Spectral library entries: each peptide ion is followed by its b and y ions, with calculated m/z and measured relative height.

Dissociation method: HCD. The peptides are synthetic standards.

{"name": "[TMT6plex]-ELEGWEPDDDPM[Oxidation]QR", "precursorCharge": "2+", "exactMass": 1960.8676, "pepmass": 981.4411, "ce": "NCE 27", "mz": [547.266,973.483,1415.616,601.339,662.293,359.213,1300.589,844.440,989.399,472.297,777.320,1185.562,175.119,658.361,1118.442,1361.543,303.178], "intensity": [1.00,0.31,0.30,0.18,0.18,0.12,0.11,0.10,0.10,0.09,0.08,0.07,0.05,0.05,0.02,0.02,0.01], "ion": ["y4","b6","b10","b3","y5","b1","b9","b5","y8","b2","y6","b8","y1","b4","y9","y11","y2"]}

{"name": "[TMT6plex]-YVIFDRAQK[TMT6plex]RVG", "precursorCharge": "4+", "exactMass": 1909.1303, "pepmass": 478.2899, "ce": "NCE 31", "mz": [492.302,348.559,605.386,393.234,444.285,867.481,579.351,506.642,522.335,527.317,408.766,512.295,653.383,759.459], "intensity": [1.00,0.65,0.40,0.25,0.25,0.20,0.15,0.10,0.10,0.10,0.05,0.05,0.05,0.05], "ion": ["b2","y7^3","b3","b1","y6^2","b5","b10^3","y11^3","y7^2","b9^3","y5^2","b6^2","y9^2","y11^2"]}

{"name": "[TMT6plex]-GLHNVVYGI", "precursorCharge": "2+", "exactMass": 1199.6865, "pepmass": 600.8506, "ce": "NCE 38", "mz": [326.192,375.727,537.335,651.378,400.276,425.261,750.446,189.123,352.187,849.514], "intensity": [1.00,0.36,0.11,0.08,0.05,0.04,0.04,0.02,0.02,0.02], "ion": ["b4^2","b5^2","b3","b4","b2","b6^2","b5","y2","y3","b6"]}

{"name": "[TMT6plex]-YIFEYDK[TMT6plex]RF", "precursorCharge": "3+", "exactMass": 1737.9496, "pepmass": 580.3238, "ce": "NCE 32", "mz": [340.226,1060.519,782.429,479.271,506.318,653.386,709.392,393.234,673.869,617.327,679.445,166.086,945.492,397.740,1233.646], "intensity": [1.00,0.51,0.30,0.21,0.14,0.13,0.09,0.07,0.07,0.04,0.04,0.03,0.03,0.02,0.02], "ion": ["y3^2","b6","b4","y5^2","b2","b3","b7^2","b1","y8^2","y7^2","y3","y1","b5","y4^2","y7"]}

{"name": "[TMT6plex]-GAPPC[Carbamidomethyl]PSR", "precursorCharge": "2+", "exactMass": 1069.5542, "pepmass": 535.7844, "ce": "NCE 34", "mz": [358.229,713.340,712.365,175.119,287.192,896.450,455.282,359.204,784.377,616.287,357.174], "intensity": [1.00,0.93,0.75,0.56,0.21,0.19,0.18,0.13,0.13,0.07,0.06], "ion": ["b2","y6","b5","y1","b1","b7","b3","y3","y7","y5","y6^2"]}

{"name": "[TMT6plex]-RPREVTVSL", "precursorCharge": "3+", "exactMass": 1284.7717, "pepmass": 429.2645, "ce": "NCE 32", "mz": [219.134,132.102,484.796,534.330,577.846,320.216,384.738,434.272,386.271,193.639,318.202], "intensity": [1.00,0.93,0.88,0.68,0.41,0.18,0.12,0.10,0.04,0.02,0.02], "ion": ["y2","y1","b6^2","b7^2","b8^2","b3^2","b4^2","b5^2","b1","b1^2","y3"]}

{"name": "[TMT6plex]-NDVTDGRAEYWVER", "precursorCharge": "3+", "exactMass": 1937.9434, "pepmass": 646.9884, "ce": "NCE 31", "mz": [583.291,774.383,175.119,459.240,882.923,740.863,768.868,818.402,952.452,494.256,558.308,589.309,594.296,675.828,752.373], "intensity": [1.00,0.47,0.17,0.13,0.13,0.10,0.07,0.07,0.07,0.03,0.03,0.03,0.03,0.03,0.03], "ion": ["y9^2","b5","y1","b2","b13^2","y12^2","b11^2","b12^2","y7","b7^2","b3","y4","b9^2","b10^2","y5"]}